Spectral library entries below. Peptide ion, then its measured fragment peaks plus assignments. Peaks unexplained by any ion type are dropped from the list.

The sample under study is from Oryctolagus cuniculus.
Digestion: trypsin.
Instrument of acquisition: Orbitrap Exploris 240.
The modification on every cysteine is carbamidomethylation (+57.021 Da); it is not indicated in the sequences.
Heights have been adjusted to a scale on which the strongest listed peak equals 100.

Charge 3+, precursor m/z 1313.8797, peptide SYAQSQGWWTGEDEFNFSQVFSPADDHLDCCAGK
223.108; 100 (a2)
1358.551; 94 (y12)
251.103; 93 (b2)
679.777; 62 (y12(2+))
1445.580; 51 (y13)
595.234; 51 (y5)
710.260; 48 (y6)
960.404; 43 (y8)
1592.644; 40 (y14)
322.141; 39 (b3)
723.294; 38 (y13(2+))
120.081; 37 (Imm-F)
216.098; 36 (int QS)
823.342; 35 (y7)
1075.425; 33 (y9)
200.103; 31 (int AQ)
159.092; 26 (Imm-W)
450.201; 20 (b4)
204.134; 19 (y2)
262.120; 18 (int FN)
129.102; 18 (y1-18)
435.203; 17 (y4)
1691.718; 17 (y15)
363.168; 16 (int YAQ)
519.222; 16 (b5-18)
796.830; 15 (y14(2+))
908.386; 14 (b8)
136.076; 14 (Imm-Y)
537.233; 14 (b5)
198.088; 12 (int QS-18)
275.172; 12 (y3)
891.373; 11 (b8-17)
1077.443; 11 (b9-17)
1906.823; 11 (y17)
459.201; 11 (int SQGW)
846.366; 10 (y15(2+))
235.108; 10 (int YA)
722.314; 10 (b7)
705.289; 10 (b7-17)
890.377; 10 (b8-18)
1802.750; 10 (y16-17)
1340.541; 10 (y12-18)
147.113; 9 (y1)
Confidence in the match: 0.99